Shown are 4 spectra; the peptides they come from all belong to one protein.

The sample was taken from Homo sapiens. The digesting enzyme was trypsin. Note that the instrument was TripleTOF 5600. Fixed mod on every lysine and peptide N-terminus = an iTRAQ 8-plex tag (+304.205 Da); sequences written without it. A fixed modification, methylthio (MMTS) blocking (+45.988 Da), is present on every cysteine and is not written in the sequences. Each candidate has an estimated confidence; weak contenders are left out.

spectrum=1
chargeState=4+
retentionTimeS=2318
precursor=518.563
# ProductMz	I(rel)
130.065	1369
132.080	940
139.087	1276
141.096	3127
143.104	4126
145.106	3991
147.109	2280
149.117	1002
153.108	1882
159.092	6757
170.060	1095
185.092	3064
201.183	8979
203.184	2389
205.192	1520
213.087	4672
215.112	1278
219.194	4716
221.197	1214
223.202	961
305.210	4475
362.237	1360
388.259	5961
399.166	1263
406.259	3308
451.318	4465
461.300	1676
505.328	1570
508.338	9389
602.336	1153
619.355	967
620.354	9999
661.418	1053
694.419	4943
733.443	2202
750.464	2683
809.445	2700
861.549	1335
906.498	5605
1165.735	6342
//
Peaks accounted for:
451.318: y1+ +K
508.338: y2+ +G
694.419: y3+ +W
809.445: y4+ +D
906.498: y5+ +P
406.259: b1+ +T
505.328: b2+ +V
620.354: b3+ +D
733.443: b4+ +L
1165.735: b5+ +K
185.092: internal PD-CO
213.087: internal PD
399.166: internal PDW
661.418: internal DLK
159.092: Imm-W
305.210: tag ion
Rank 1: TVDLKPDWGK (prob. 99%)

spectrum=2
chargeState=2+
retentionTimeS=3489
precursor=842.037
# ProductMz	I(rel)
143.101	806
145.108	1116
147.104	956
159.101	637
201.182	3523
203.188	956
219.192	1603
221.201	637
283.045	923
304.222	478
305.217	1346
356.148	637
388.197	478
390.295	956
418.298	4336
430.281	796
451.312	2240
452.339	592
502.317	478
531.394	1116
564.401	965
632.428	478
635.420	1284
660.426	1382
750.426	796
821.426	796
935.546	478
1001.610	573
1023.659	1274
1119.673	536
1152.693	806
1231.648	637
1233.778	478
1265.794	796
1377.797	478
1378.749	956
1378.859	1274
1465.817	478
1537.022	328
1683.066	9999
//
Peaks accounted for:
451.312: y1+ +K
564.401: y2+ +L
1023.659: y6+
1152.693: y7+ +E
1265.794: y8+ +L
418.298: b1+ +L
660.426: b3+ +LE
935.546: b5+ +FQ
1119.673: b7+ +LA
430.281: y5-NH3++
390.295: a1+
632.428: a3+
1683.066: prec+
Rank 1: LLEFQLALK (prob. 99%)

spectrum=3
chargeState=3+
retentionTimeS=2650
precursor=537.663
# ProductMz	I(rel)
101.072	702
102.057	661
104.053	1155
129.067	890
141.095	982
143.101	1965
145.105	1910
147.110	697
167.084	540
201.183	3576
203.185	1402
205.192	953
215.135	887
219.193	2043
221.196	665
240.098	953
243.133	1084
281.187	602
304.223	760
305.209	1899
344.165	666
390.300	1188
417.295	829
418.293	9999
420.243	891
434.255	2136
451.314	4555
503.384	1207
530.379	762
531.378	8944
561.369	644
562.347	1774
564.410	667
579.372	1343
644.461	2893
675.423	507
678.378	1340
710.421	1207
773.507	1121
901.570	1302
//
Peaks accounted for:
451.314: y1+ +K
579.372: y2+ +Q
710.421: y3+ +M
418.293: b1+ +L
531.378: b2+ +I
644.461: b3+ +L
773.507: b4+ +E
901.570: b5+ +Q
562.347: y2-NH3+
390.300: a1+
503.384: a2+
243.133: internal LE
101.072: Imm-Q
104.053: Imm-M
305.209: tag ion
Rank 1: LILEQMQK (prob. 99%)

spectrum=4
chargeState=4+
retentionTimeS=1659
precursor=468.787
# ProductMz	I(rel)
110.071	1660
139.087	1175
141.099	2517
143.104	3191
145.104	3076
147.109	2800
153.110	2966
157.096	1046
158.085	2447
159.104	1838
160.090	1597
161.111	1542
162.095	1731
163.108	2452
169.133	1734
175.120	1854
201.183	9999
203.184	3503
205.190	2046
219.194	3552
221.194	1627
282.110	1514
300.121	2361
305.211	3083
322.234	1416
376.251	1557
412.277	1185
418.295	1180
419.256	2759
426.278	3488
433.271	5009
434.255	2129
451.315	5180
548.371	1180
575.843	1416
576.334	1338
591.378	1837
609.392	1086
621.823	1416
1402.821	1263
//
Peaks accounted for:
451.315: y1+ +K
609.392: y3+ +GT
419.256: b1+ +N
426.278: b2++ +K
575.843: b5++ +PSD
591.378: y3-H2O+
305.211: tag ion
Rank 1: NKPSDLGTK (prob. 99%)

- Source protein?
  Stress-induced-phosphoprotein 1 (STIP1, P31948).

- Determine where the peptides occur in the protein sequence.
  TVDLKPDWGK (64-73), NKPSDLGTK (161-169), LLEFQLALK (407-415), LILEQMQK (506-513).

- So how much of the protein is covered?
  Together they cover 36 out of 543 residues (7%).